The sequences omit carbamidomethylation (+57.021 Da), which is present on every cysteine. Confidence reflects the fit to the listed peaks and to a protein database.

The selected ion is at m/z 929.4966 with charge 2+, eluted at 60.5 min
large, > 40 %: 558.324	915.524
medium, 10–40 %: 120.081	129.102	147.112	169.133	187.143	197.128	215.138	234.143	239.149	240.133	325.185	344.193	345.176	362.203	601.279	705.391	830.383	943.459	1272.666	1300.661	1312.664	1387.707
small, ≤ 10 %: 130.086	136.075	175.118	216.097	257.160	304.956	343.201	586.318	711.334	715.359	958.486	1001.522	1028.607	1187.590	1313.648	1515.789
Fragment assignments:
immonium F 120.081
y1-H2O 129.102
y1-NH3 130.086
y1 147.112
a2 187.143
b2-H2O 197.128
b2 215.138
QS internal 216.097
y2 234.143
QK internal 257.160
b3-H2O 325.185
b3 343.201
y3-H2O 344.193
y3-NH3 345.176
y3 362.203
y5 558.324
b5 586.318
y6 705.391
b6 715.359
b7 830.383
y8 915.524
b8 943.459
y9 1028.607
y11 1272.666
b11 1300.661
y12 1387.707
y13 1515.789
Candidates, best first:
#1 TLQKDEDIPLFPVQSK (firm, 99%)
Modified residues: none
Theoretical neutral mass: 1856.9884 Da
Error: -5.2 ppm
Explained intensity: 78%
Bonds covered: 12 of 15
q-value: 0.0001
From protein: ATP-dependent RNA helicase DDX24 (Ddx24, Q9ESV0)
Protein positions: 705-720
Taxon: Mus musculus
Precursor neutral mass: 1856.979 Da
Order not shown by the fragments: T1-L2, P9-L10, P12-V13

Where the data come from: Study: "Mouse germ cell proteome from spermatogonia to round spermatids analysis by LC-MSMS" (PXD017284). The sample derives from Mus musculus. The sample: material: male germ cells; fraction: fraction 2. The peptides result from digestion with trypsin. Fragment spectra were generated by HCD and measured on Q Exactive HF.